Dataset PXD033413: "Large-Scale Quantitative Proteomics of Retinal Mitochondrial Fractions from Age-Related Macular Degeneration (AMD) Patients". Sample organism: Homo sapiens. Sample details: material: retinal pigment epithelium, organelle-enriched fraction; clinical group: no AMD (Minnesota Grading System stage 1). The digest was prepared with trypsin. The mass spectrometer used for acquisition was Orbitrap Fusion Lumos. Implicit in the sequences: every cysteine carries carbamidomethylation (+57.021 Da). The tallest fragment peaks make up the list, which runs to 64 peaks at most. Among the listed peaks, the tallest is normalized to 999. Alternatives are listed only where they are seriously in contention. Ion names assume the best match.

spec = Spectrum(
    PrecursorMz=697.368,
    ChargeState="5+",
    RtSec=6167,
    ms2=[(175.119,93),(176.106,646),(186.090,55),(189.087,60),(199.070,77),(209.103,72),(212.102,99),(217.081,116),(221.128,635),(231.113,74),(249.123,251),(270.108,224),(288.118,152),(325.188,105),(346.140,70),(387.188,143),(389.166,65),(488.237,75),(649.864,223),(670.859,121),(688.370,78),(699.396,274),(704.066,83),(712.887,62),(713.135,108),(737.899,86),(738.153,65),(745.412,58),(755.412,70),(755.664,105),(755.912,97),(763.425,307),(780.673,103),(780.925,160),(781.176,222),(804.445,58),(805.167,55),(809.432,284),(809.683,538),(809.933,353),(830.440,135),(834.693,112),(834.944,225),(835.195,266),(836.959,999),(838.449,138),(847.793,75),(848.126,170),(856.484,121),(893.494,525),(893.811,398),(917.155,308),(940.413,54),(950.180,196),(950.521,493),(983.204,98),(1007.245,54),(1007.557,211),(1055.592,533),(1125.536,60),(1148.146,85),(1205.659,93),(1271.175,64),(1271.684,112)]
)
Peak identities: y1 +R 175.12, y8 856.48, y12++ 649.86, y13++ +V 699.40, y14++ +Q 763.43, y15++ +F 836.96, y16++ +I 893.49, y19++ +PNL 1055.59, y19+++ 704.07, y21++ +GK 1148.15, y22++ +D 1205.66, y23++ +M 1271.18, y23+++ 847.79, y25+++ +AH 917.16, y26+++ +V 950.18, y27+++ +V 983.20, b2 +FT 249.12, b2-H2O 231.11, b3-H2O 346.14, a2 221.13, int TS 189.09, int TD-H2O 199.07, int AH 209.10, int PN 212.10, int TD 217.08, int DTA-H2O 270.11, int DTA 288.12, int PNL 325.19, int DTAV 387.19, int TDTA 389.17, y23+++ M+1 848.13, y26+++ M+1 950.52, y23++ M+1 1271.68
Match: FTDTAVVAHMDGKPNLIFQVANTRPSPLTSVR (90%)
PTMs: none
Molecular formula: C154H248N44O46S
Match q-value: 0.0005
Protein match: Inward rectifier potassium channel 13 (KCNJ13, O60928)
Location: 172-203
Residues whose order the peaks leave open: F1-T2, D3-A5, A8-H9, G12-K13, P14-L16, A21-R24, P25-V31